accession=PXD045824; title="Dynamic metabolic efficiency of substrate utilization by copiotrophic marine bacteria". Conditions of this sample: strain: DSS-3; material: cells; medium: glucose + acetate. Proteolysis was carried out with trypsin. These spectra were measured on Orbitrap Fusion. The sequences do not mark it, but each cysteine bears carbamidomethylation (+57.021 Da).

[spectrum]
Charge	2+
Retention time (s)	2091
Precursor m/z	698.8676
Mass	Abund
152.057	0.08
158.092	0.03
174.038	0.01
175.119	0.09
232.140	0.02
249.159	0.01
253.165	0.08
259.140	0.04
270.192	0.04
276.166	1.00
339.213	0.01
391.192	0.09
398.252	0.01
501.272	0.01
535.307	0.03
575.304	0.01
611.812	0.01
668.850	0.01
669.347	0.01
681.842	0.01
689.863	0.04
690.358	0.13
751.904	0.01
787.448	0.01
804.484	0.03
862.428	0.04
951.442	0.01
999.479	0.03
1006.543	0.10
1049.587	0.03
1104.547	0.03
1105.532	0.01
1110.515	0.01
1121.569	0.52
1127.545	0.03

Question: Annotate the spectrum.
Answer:
mz,ion
158.092,y1-NH3
175.119,y1
253.165,b2-NH3
259.140,y2-NH3
270.192,b2
276.166,y2
391.192,y3
398.252,b3
535.307,b4
575.304,b5-NH3
611.812,b11^2+
689.863,parent-H2O^2+
690.358,parent-NH3^2+
804.484,b7
862.428,y8
999.479,y9
1006.543,b9
1104.547,b10-NH3
1110.515,y10-NH3
1121.569,b10
1127.545,y10

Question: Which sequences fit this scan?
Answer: LRQHGLVSDDTR (0.99)

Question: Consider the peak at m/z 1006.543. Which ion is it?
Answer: m/z 1006.543 is b9: the first 9 residues (LRQHGLVSD), charge 1+.

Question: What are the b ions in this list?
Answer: b2, b3, b4, b7, b9, b10 and b11.

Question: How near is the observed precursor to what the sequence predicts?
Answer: From the calculated m/z, 698.8682, an error of -0.9 ppm follows.

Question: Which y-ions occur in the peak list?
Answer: y1, y2, y3, y8, y9 and y10.